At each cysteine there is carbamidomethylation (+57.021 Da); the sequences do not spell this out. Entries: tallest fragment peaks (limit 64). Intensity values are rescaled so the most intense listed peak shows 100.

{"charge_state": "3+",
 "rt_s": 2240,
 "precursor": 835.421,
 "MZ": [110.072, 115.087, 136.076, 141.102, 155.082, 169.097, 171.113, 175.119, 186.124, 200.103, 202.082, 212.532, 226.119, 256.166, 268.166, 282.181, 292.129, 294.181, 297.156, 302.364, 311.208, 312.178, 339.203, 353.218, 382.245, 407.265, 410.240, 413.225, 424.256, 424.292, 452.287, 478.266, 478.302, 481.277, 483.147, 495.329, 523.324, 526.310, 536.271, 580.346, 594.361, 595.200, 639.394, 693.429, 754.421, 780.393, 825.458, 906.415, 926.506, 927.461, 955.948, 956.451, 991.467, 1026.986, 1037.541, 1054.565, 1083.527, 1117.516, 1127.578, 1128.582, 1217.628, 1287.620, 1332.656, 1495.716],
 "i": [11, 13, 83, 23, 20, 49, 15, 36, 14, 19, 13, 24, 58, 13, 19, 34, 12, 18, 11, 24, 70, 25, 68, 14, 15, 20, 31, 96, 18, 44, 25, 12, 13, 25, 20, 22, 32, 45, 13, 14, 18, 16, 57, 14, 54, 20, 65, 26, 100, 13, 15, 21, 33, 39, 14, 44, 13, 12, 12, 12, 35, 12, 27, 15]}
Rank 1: IGPALAAVNSDYDYQTADLITHR - confident
Modified residues: none | Chemical formula: C110H170N30O37 | Intensity explained: 80% | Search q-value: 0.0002 | From protein: Lpg1974 family pore-forming outer membrane protein (O6C86_10850, A0AAP3HGA8) | Location: 134-156 | Organism: Legionella pneumophila | Precursor neutral mass: 2503.241 Da | Residues the ladder does not order: I1-G2, N9-D11
Peaks accounted for: [(926.506, "y8"), (413.225, "y3"), (136.076, "immonium Y"), (311.208, "a4"), (339.203, "b4"), (825.458, "y7"), (226.119, "int(GPA)"), (639.394, "y5"), (754.421, "y6"), (169.097, "int(PA)"), (526.310, "y4"), (1054.565, "y9"), (424.292, "a5"), (1026.986, "y18++"), (175.119, "y1"), (1217.628, "y10"), (282.181, "int(PAL)"), (991.467, "y17++"), (523.324, "b6"), (1332.656, "y11"), (906.415, "y15++"), (312.178, "y2"), (452.287, "b5"), (141.102, "int(PA-CO)"), (495.329, "a6"), (956.451, "y16++ iso1"), (155.082, "int(GP)"), (268.166, "b3"), (594.361, "b7"), (424.256, "int(PALAA)"), (171.113, "b2"), (1495.716, "y12"), (955.948, "y16++"), (353.218, "int(PALA)"), (693.429, "b8"), (1037.541, "y9-NH3"), (202.082, "int(NS)"), (256.166, "int(ALA)"), (1083.527, "y19++"), (1287.620, "b13"), (292.129, "int(YQ)"), (110.072, "immonium H")]

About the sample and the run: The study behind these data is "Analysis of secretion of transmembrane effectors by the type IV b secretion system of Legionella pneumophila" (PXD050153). Organism: Legionella pneumophila. Peptides were generated by digestion with trypsin. Fragment spectra were generated by HCD and measured on Q Exactive.